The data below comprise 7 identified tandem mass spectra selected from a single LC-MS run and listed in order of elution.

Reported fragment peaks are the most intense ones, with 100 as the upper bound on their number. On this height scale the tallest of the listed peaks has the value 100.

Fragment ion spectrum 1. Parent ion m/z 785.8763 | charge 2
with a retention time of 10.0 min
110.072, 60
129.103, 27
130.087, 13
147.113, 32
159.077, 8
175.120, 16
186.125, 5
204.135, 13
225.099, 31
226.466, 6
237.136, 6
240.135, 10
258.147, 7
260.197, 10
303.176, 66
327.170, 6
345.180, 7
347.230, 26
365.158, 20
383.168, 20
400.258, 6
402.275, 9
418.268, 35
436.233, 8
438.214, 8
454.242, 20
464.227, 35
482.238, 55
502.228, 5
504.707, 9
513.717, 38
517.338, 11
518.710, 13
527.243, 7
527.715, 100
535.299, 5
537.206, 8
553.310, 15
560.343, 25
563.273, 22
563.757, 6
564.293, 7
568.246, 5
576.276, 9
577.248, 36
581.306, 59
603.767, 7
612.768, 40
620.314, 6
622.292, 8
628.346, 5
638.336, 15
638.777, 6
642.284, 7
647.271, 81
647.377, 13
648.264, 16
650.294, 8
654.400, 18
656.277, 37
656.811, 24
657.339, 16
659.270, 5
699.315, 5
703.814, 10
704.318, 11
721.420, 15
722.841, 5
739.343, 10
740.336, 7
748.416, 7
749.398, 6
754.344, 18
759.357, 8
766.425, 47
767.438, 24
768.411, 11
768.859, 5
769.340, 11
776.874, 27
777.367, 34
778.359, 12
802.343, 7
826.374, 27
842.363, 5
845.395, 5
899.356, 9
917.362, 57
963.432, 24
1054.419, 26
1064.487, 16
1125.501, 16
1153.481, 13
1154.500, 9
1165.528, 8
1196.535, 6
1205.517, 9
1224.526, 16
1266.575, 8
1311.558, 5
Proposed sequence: EESRGNEDHVASIK
Reliability: almost certain, 99%
Competing matches: none
Calculated mass: 1569.7383 Da
Share of listed intensity explained: 46%
Neutral mass: 1569.738 Da
Assignments: 147.11 -> y1 | 260.20 -> y2 | 347.23 -> y3 | 418.27 -> y4 | 517.34 -> y5 | 654.40 -> y6 | 502.23 -> b4 | 802.34 -> b7 | 917.36 -> b8 | 1054.42 -> b9 | 527.72 -> b9^2+ | 1153.48 -> b10 | 577.25 -> b10^2+ | 1224.53 -> b11 | 612.77 -> b11^2+ | 1311.56 -> b12 | 656.28 -> b12^2+ | 129.10 -> y1-H2O | 130.09 -> y1-NH3 | 400.26 -> y4-H2O | 899.36 -> b8-H2O | 518.71 -> b9-H2O^2+ | 568.25 -> b10-H2O^2+ | 603.77 -> b11-H2O^2+ | 647.27 -> b12-H2O^2+ | 703.81 -> b13-H2O^2+ | 704.32 -> b13-NH3^2+ | 1125.50 -> a10 | 1196.54 -> a11 | 776.87 -> p-H2O^2+ | 777.37 -> p-NH3^2+ | 237.14 -> HV internal | 240.14 -> VAS-H2O internal | 258.15 -> VAS internal | 110.07 -> Imm-H
Looks chimeric with: GTM[Oxidation]TTTHSYTGDQR (2+, m/z 786.34): 159.08 -> b2 | 175.12 -> y1 | 576.28 -> y5 | 739.34 -> y6 | 826.37 -> y7 | 963.43 -> y8 | 1165.53 -> y10 | 1266.58 -> y11

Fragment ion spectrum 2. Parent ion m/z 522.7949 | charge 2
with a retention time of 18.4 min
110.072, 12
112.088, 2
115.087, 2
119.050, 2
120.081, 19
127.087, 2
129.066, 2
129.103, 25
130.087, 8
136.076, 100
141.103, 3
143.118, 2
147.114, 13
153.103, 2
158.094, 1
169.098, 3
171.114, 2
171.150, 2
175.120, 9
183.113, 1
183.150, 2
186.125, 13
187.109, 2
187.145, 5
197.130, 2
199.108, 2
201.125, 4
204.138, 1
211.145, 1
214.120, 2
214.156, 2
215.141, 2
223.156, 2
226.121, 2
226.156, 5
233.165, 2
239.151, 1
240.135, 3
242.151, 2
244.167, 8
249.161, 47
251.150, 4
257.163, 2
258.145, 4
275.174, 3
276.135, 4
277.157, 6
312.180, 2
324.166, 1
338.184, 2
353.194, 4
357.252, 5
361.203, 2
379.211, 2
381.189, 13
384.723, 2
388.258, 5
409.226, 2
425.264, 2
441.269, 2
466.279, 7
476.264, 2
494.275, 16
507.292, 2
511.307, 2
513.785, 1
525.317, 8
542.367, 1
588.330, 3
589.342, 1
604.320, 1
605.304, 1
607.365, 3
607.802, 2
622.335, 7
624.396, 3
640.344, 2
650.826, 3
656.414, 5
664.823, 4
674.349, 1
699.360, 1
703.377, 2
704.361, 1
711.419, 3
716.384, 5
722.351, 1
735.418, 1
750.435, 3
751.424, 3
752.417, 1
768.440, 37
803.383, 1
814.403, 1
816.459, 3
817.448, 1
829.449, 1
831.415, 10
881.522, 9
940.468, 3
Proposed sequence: YLGSVHLQK
Reliability: almost certain, 99%
Competing matches: none
Calculated mass: 1043.5764 Da
Share of listed intensity explained: 59%
Neutral mass: 1043.575 Da
Assignments: 147.11 -> y1 | 275.17 -> y2 | 388.26 -> y3 | 525.32 -> y4 | 711.42 -> y6 | 768.44 -> y7 | 384.72 -> y7^2+ | 881.52 -> y8 | 441.27 -> y8^2+ | 277.16 -> b2 | 129.10 -> y1-H2O | 130.09 -> y1-NH3 | 257.16 -> y2-H2O | 258.15 -> y2-NH3 | 607.37 -> y5-NH3 | 750.44 -> y7-H2O | 752.42 -> b7-H2O | 249.16 -> a2 | 143.12 -> LG-CO internal | 169.10 -> SV-H2O internal | 171.11 -> LG internal | 187.11 -> SV internal | 214.16 -> LQ-CO internal | 223.16 -> HL-CO internal | 242.15 -> LQ internal | 251.15 -> HL internal | 324.17 -> SVH internal | 379.21 -> HLQ internal | 381.19 -> GSVH internal | 110.07 -> Imm-H | 136.08 -> Imm-Y
Looks chimeric with: NVDQYIHR (2+, m/z 522.76): 175.12 -> y1 | 214.12 -> b2 | 312.18 -> y2 | 425.26 -> y3 | 588.33 -> y4 | 716.38 -> y5 | 831.42 -> y6

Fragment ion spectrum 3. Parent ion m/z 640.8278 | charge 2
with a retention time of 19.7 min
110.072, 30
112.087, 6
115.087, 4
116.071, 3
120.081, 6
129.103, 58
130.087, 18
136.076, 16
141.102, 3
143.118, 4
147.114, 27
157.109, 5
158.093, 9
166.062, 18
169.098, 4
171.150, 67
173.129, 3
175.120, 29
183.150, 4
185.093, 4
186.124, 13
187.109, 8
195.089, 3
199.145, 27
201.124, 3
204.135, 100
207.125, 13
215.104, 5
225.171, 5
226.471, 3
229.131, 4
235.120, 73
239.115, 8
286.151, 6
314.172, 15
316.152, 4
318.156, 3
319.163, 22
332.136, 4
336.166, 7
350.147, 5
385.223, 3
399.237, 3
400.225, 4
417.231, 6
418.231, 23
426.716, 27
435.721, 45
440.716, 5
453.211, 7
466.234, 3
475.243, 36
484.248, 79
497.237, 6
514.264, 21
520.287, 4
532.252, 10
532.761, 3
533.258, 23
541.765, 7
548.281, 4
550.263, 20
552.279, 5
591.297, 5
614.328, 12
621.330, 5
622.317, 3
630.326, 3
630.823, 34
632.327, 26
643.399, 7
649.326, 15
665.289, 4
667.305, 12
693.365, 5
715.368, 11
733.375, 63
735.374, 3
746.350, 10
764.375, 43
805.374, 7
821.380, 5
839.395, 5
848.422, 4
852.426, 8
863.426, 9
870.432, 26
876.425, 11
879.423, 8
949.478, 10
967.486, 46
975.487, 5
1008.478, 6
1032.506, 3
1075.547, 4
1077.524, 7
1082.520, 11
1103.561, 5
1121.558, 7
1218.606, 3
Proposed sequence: VVDPHTVDVDGK
Reliability: almost certain, 99%
Competing matches: none
Calculated mass: 1279.6408 Da
Share of listed intensity explained: 71%
Neutral mass: 1279.641 Da
Assignments: 147.11 -> y1 | 204.14 -> y2 | 319.16 -> y3 | 418.23 -> y4 | 533.26 -> y5 | 632.33 -> y6 | 733.38 -> y7 | 870.43 -> y8 | 435.72 -> y8^2+ | 967.49 -> y9 | 484.25 -> y9^2+ | 1082.52 -> y10 | 541.77 -> y10^2+ | 591.30 -> y11^2+ | 199.15 -> b2 | 314.17 -> b3 | 548.28 -> b5 | 649.33 -> b6 | 863.43 -> b8 | 1077.52 -> b10 | 129.10 -> y1-H2O | 130.09 -> y1-NH3 | 186.12 -> y2-H2O | 187.11 -> y2-NH3 | 715.37 -> y7-H2O | 852.43 -> y8-H2O | 426.72 -> y8-H2O^2+ | 949.48 -> y9-H2O | 475.24 -> y9-H2O^2+ | 532.76 -> y10-H2O^2+ | 171.15 -> a2 | 520.29 -> a5 | 173.13 -> TV-CO internal | 201.12 -> TV internal | 207.13 -> PH-CO internal | 215.10 -> VD internal | 235.12 -> PH internal | 239.12 -> HT internal | 316.15 -> TVD internal | 318.16 -> PHT-H2O internal | 336.17 -> PHT internal | 350.15 -> DPH internal | 453.21 -> HTVD internal | 550.26 -> PHTVD internal | 110.07 -> Imm-H
Looks chimeric with: RLEDAGYAVGAR (2+, m/z 639.33): 175.12 -> y1 | 399.24 -> b3 | 514.26 -> b4 | 876.43 -> b8 | 975.49 -> b9 | 1008.48 -> y10 | 1121.56 -> y11

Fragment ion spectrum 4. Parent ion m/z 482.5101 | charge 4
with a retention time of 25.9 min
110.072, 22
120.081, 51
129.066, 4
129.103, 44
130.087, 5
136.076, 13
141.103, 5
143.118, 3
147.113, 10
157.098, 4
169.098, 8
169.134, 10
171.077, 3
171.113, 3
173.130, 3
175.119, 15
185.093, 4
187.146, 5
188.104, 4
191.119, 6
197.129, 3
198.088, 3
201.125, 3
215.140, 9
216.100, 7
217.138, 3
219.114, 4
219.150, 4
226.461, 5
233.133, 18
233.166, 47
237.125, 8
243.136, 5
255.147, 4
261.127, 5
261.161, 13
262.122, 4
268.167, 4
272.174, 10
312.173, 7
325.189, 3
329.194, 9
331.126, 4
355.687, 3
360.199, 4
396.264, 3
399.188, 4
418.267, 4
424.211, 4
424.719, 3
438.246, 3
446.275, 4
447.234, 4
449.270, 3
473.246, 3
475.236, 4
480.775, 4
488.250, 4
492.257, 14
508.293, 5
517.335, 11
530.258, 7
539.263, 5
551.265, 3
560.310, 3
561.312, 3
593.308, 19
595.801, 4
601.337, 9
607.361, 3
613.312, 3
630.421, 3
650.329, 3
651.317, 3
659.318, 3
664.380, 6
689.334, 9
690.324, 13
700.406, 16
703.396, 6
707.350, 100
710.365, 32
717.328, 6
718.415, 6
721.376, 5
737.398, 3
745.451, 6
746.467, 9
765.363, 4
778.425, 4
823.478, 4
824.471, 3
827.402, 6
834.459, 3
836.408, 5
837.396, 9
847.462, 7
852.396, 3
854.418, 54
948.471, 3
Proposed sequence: VKPAVNQIETHPYFQR
Reliability: almost certain, 99%
Competing matches: none
Calculated mass: 1926.0112 Da
Share of listed intensity explained: 19%
Neutral mass: 1926.011 Da
Assignments: 175.12 -> y1 | 613.31 -> y4 | 710.37 -> y5 | 355.69 -> y5^2+ | 424.21 -> y6^2+ | 948.47 -> y7 | 539.26 -> y8^2+ | 595.80 -> y9^2+ | 396.26 -> b4 | 530.26 -> y8-H2O^2+ | 651.32 -> y10-NH3^2+ | 110.07 -> Imm-H | 120.08 -> Imm-F | 136.08 -> Imm-Y

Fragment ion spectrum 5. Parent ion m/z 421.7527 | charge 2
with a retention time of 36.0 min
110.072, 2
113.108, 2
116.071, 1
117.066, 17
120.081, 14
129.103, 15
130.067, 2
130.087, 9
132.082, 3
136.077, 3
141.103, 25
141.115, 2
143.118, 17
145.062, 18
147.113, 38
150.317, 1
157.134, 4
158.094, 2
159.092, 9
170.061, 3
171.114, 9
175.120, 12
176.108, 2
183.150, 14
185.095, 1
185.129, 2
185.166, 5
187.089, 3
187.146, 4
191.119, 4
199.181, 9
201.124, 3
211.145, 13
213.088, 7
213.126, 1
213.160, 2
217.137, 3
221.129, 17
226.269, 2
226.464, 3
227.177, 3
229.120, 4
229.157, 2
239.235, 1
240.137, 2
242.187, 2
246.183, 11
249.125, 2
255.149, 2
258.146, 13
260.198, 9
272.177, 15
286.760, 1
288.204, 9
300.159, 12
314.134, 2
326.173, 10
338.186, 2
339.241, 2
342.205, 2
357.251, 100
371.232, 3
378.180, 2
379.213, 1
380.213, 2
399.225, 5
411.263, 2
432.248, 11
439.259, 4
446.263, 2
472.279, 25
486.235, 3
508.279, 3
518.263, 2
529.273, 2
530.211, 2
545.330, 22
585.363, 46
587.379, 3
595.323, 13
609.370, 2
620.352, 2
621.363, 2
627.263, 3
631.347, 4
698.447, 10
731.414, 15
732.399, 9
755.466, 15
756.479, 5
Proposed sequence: SGIIDPLK
Reliability: almost certain, 99%
Competing matches: none
Calculated mass: 841.4909 Da
Share of listed intensity explained: 59%
Neutral mass: 841.491 Da
Assignments: 147.11 -> y1 | 260.20 -> y2 | 357.25 -> y3 | 472.28 -> y4 | 585.36 -> y5 | 698.45 -> y6 | 755.47 -> y7 | 145.06 -> b2 | 258.15 -> b3 | 371.23 -> b4 | 129.10 -> y1-H2O | 130.09 -> y1-NH3 | 242.19 -> y2-H2O | 339.24 -> y3-H2O | 240.14 -> b3-H2O | 117.07 -> a2 | 143.12 -> GI-CO internal | 171.11 -> GI internal | 183.15 -> PL-CO internal | 185.10 -> DP-CO internal | 199.18 -> II-CO internal | 201.12 -> ID-CO internal | 211.15 -> PL internal | 213.09 -> DP internal | 227.18 -> II internal | 229.12 -> ID internal | 326.17 -> IDP internal | 342.21 -> IID internal | 399.23 -> GIID internal | 439.26 -> IIDP internal

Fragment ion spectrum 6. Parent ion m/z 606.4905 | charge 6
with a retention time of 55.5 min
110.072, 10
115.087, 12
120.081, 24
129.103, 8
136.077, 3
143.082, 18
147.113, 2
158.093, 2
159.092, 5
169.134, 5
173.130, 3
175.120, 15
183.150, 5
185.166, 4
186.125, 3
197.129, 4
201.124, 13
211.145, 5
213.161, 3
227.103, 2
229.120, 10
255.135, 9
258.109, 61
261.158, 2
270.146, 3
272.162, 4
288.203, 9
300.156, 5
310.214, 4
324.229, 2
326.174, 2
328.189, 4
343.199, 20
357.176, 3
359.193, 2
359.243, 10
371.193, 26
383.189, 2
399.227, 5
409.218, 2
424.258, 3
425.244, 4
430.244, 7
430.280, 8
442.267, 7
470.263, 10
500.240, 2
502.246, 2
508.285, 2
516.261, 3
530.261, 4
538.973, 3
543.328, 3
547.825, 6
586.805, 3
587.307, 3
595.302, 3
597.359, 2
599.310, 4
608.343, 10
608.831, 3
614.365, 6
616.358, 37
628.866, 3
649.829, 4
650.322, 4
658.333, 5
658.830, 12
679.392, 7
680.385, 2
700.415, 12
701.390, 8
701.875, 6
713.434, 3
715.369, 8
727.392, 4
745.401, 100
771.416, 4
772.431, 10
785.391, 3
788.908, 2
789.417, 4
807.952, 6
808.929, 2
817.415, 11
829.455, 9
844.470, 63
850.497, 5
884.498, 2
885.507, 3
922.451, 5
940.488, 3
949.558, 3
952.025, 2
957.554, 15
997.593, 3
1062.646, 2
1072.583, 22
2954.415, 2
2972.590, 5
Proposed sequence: NAESRLNHHLSGLFGVSSLAWTGHLVHVAIPASR
Reliability: almost certain, 99%
Competing matches: none
Calculated mass: 3632.9077 Da
Share of listed intensity explained: 22%
Neutral mass: 3632.899 Da
Assignments: 175.12 -> y1 | 430.24 -> y4 | 543.33 -> y5 | 272.16 -> y5^2+ | 614.37 -> y6 | 713.43 -> y7 | 850.50 -> y8 | 949.56 -> y9 | 1062.65 -> y10 | 628.87 -> y12^2+ | 679.39 -> y13^2+ | 772.43 -> y14^2+ | 807.95 -> y15^2+ | 538.97 -> y15^3+ | 785.39 -> b7 | 922.45 -> b8 | 530.26 -> b9^2+ | 586.81 -> b10^2+ | 658.83 -> b12^2+ | 715.37 -> b13^2+ | 788.91 -> b14^2+ | 817.42 -> b15^2+ | 649.83 -> b12-H2O^2+ | 650.32 -> b12-NH3^2+ | 158.09 -> a2 | 359.19 -> SSLA internal | 110.07 -> Imm-H | 120.08 -> Imm-F | 159.09 -> Imm-W | 587.31 -> b10^2+ 13C | 789.42 -> b14^2+ 13C

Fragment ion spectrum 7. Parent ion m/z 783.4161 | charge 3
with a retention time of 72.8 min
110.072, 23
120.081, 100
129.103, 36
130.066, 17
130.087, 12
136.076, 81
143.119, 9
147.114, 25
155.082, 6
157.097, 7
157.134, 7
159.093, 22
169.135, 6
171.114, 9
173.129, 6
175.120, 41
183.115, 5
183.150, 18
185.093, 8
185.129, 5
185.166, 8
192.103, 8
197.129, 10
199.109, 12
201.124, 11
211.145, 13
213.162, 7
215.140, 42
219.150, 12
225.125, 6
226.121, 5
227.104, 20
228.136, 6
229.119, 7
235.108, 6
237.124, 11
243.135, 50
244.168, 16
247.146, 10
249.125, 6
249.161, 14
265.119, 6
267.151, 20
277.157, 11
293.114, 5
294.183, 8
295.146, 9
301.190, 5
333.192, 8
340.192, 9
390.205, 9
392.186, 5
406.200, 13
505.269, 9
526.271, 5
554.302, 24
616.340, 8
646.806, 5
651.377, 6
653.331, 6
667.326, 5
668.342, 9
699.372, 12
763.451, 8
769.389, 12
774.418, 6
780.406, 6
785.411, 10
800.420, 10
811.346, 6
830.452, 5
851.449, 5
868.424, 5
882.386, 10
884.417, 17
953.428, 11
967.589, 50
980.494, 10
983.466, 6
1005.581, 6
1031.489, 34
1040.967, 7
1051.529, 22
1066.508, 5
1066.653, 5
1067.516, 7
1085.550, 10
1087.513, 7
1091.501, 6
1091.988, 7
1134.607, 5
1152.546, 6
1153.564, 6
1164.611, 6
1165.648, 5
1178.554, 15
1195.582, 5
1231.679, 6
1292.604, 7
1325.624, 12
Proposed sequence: MAIVHDIAEAIVGDITPSDGVPK
Reliability: highly likely, 90%
Competing matches: none
Calculated mass: 2347.2093 Da
Share of listed intensity explained: 16%
Neutral mass: 2347.226 Da
Assignments: 147.11 -> y1 | 244.17 -> y2 | 699.37 -> y7 | 800.42 -> y8 | 1085.55 -> y11 | 667.33 -> b6 | 780.41 -> b7 | 851.45 -> b8 | 980.49 -> b9 | 1051.53 -> b10 | 526.27 -> b10^2+ | 1164.61 -> b11 | 129.10 -> y1-H2O | 130.09 -> y1-NH3 | 110.07 -> Imm-H

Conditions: Digestion enzyme: trypsin. Fragmentation was carried out by HCD.